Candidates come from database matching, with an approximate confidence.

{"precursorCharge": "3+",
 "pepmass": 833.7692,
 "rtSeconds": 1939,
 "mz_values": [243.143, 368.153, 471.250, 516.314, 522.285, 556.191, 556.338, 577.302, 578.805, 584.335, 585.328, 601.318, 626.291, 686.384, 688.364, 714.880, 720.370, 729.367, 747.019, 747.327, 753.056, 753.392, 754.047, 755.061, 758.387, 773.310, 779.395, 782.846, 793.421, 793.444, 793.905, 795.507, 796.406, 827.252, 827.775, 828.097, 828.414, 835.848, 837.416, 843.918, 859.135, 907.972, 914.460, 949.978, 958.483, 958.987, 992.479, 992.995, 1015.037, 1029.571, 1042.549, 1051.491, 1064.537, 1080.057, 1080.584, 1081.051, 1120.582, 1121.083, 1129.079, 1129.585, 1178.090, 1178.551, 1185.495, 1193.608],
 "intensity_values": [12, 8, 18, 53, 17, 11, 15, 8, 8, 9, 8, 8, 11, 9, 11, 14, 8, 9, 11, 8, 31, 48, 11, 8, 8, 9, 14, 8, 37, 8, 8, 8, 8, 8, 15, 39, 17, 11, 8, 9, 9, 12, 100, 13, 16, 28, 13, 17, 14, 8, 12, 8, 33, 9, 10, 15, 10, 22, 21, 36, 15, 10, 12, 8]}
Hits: {"LEVEITKEEKEEKPEGDAALNK": "99%"}
PTMs: none | Intensity explained: 63% | Cleavages seen: 12 of 21 | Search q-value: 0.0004 | Residues whose order the peaks leave open: V3-E4, K10-E12, P14-E15, G16-D17, A18-K22
Labelled peaks: y5 (516.31), y7 (688.36), y9 (914.46), y10 (1042.55), y13 2+ (714.88), y14 2+ (779.40), y15 2+ (843.92), y16 2+ (907.97), y17 2+ (958.48), y18 2+ (1015.04), y20 2+ (1129.08), y20 3+ (753.06), y21 2+ (1193.61), b4 (471.25), b5 (584.34), b12 2+ (729.37), b13 2+ (793.42), b17 2+ (992.48), y11-H2O 2+ (577.30), y17-NH3 2+ (949.98), y20-NH3 2+ (1120.58), b12-H2O 2+ (720.37), a5 (556.34), p-H2O 3+ (827.78), p-NH3 3+ (828.10), y20 3+ iso1 (753.39), y17 2+ iso1 (958.99), y20-NH3 2+ iso1 (1121.08), y20 2+ iso1 (1129.59)

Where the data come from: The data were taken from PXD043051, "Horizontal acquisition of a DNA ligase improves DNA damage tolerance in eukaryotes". The material is from Adineta vaga. Recorded for this sample: material: whole animal soluble protein extract. The protease here was trypsin. Acquisition instrument: timsTOF Pro.